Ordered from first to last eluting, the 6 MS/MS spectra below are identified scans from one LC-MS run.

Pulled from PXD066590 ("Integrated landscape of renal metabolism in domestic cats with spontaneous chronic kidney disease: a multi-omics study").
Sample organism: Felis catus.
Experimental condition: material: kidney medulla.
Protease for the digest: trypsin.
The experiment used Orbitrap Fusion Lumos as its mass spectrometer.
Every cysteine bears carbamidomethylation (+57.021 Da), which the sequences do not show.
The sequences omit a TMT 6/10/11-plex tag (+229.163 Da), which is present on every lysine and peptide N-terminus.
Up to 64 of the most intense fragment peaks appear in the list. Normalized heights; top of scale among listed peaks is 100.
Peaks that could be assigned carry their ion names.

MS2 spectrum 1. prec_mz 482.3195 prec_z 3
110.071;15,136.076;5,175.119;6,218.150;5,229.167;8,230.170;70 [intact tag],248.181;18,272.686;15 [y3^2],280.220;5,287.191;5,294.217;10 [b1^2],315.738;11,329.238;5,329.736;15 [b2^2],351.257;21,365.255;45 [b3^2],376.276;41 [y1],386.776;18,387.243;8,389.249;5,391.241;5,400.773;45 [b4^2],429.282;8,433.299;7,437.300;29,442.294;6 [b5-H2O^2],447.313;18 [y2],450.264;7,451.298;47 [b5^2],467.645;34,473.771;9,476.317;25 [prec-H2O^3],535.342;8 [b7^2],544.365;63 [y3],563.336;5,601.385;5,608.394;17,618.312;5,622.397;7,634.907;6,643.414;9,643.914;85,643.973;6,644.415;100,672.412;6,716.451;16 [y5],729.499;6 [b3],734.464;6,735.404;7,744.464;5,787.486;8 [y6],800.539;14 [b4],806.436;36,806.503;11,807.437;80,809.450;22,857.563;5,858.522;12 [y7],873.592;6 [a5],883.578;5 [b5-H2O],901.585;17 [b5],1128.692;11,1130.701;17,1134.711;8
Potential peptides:
1. KAAATPAK (99%)
Chemical formula: C57[13C]12H120N13[15N]3O16; Matched intensity: 41%; Bonds covered: 7 of 7; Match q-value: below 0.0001; Order taken from the database: none

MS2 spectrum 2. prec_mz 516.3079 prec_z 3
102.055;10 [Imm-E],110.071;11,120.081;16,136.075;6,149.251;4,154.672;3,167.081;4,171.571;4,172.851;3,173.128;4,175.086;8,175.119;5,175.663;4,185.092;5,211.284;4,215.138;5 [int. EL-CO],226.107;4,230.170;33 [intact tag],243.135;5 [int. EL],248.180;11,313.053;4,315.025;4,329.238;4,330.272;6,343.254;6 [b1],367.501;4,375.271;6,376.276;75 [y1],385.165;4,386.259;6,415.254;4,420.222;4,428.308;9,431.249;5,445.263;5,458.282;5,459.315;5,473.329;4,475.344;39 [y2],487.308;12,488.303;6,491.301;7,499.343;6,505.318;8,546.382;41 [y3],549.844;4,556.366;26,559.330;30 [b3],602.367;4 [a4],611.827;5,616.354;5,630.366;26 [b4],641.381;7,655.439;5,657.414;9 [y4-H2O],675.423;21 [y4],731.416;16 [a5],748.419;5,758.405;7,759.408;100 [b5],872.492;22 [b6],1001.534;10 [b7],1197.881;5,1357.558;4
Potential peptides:
1. ITDAELEAVK (99%)
Chemical formula: C63[13C]8H121N13[15N]2O22; Matched intensity: 61%; Bonds covered: 8 of 9; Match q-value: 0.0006; Order taken from the database: T2-D3

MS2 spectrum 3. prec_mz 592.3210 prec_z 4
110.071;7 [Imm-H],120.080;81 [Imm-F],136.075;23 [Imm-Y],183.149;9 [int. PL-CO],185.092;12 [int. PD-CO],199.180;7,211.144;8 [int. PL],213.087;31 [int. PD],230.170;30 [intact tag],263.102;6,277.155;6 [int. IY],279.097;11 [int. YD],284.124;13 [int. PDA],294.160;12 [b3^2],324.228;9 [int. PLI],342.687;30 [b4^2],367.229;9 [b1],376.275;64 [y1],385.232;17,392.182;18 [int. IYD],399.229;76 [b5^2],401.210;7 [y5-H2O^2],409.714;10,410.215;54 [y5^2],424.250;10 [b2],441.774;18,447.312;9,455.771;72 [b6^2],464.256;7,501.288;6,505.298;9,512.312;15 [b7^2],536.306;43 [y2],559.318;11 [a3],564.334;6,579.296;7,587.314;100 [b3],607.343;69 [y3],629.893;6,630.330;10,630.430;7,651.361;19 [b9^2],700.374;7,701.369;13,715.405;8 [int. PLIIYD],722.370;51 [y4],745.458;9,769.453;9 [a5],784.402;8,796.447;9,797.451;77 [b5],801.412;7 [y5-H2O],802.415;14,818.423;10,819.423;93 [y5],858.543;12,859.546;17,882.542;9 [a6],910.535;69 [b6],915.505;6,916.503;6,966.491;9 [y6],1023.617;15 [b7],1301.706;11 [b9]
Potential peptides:
1. HGYPLIIYDVFPDACK (99%)
Chemical formula: C106[13C]8H170N22[15N]2O28S; Matched intensity: 84%; Bonds covered: 14 of 15; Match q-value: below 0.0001; Order taken from the database: Y8-D9

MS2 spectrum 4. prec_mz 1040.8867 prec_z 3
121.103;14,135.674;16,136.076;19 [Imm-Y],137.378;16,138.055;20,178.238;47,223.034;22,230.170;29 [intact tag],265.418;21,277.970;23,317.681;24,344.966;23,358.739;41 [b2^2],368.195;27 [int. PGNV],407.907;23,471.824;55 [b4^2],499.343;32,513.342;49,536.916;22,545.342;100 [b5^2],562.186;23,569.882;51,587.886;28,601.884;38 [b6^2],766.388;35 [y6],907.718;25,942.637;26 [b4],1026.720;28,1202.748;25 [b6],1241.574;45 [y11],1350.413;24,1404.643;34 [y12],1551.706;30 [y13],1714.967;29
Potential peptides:
1. KEILM[Oxidation]IPGNVFYTDTSAPSPYFR (90%)
Chemical formula: C139[13C]8H224N30[15N]2O40S; Matched intensity: 47%; Bonds covered: 8 of 22; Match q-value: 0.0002; Order taken from the database: K1-E2, P7-V10, T13-A17, P18-R23

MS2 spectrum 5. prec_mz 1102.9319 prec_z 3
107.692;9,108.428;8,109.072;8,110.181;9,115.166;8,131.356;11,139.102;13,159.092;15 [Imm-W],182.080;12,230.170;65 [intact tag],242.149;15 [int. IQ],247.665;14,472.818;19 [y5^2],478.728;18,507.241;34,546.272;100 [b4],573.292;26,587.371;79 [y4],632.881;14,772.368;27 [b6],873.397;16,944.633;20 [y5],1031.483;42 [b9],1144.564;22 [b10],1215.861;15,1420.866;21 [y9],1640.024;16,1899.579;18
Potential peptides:
1. GGSDPETTGIQIWSEVFTVEKPGGK (90%)
Chemical formula: C140[13C]12H239N32[15N]3O46; Matched intensity: 63%; Bonds covered: 7 of 24; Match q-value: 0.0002; Order taken from the database: G1-D4, P5-E6, T7-G9, Q11-V16, F17-E20, P22-K25

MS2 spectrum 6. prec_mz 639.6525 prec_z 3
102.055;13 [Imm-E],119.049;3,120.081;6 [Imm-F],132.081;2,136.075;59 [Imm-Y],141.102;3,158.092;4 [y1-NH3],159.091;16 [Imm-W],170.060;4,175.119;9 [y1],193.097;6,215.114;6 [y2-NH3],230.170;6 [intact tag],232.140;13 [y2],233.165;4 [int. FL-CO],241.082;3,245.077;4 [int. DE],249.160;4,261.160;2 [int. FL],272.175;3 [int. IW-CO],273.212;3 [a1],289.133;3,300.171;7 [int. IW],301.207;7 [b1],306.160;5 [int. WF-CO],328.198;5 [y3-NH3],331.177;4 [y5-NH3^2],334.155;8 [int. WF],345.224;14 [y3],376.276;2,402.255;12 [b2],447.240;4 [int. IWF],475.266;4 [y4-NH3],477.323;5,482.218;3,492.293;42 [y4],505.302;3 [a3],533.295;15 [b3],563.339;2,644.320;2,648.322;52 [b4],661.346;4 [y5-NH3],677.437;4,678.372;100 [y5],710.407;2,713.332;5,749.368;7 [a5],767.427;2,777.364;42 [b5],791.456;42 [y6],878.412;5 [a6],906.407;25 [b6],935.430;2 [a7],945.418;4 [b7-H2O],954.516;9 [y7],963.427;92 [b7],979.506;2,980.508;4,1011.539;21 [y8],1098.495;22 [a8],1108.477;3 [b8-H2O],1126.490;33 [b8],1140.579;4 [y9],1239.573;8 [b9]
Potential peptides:
1. ATMDEEGYIWFLGR (99%)
Chemical formula: C85[13C]4H130N19[15N]O25S; Matched intensity: 92%; Bonds covered: 13 of 13; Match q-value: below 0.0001; Order taken from the database: none
Likely interfering peptide: SVFFGPDFITVTK [z=3] - y1 376.28, y2 477.32, b3 563.34, y4 677.44, b4 710.41, b5 767.43, b7 979.51